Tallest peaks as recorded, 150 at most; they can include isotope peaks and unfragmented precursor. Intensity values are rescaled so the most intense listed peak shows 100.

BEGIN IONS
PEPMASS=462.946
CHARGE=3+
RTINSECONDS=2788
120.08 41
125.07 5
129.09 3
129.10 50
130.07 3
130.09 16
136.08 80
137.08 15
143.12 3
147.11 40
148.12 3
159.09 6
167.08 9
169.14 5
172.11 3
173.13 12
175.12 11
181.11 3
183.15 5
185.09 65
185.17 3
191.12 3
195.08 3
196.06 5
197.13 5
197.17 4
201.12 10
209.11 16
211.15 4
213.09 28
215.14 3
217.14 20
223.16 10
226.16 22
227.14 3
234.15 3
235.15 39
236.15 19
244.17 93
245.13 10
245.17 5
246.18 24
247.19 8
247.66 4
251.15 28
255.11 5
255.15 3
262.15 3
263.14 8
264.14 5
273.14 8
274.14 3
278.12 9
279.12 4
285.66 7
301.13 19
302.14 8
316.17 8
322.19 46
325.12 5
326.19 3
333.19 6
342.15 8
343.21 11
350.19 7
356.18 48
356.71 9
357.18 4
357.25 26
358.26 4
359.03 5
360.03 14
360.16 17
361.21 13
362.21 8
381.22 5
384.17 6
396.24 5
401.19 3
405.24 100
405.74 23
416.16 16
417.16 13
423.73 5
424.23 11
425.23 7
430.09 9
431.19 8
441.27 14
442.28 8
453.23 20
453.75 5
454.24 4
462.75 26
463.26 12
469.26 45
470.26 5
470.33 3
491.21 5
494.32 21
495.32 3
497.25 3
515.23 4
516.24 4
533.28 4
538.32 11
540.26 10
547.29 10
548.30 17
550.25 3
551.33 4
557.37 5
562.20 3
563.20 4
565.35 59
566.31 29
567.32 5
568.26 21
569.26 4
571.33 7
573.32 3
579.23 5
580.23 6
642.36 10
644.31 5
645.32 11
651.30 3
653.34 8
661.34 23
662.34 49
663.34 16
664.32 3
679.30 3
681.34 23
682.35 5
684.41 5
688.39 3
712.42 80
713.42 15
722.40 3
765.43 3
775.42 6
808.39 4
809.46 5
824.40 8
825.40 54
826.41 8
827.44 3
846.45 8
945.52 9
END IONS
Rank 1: KISIVASHGIFSK
Probability: 90%
PTMs: none; Molecular formula: C64H107N17O17; Monoisotopic mass: 1385.8031 Da; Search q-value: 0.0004; Neutral mass: 1385.816 Da; Stretches of unproven order: K1-I2, S3-I4, S7-H8, G9-I10
Fragment assignments: 147.11 (y1) | 234.15 (y2) | 381.22 (y3) | 551.33 (y5) | 775.42 (y7) | 846.45 (y8) | 423.73 (y8++) | 945.52 (y9) | 573.32 (y11++) | 129.10 (y1-H2O) | 130.09 (y1-NH3) | 120.08 (imm F) | 148.12 (y1 13C)
Probably mixed in: DPFAHLPK, 2+, precursor 462.76. Ions: 213.09 (b2) | 244.17 (y2) | 357.25 (y3) | 360.16 (b3) | 431.19 (b4) | 494.32 (y4) | 565.35 (y5) | 568.26 (b5) | 681.34 (b6) | 712.42 (y6)

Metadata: Enzymatic digestion was performed using trypsin. Instrument: Orbitrap Fusion Lumos (fragmentation by HCD).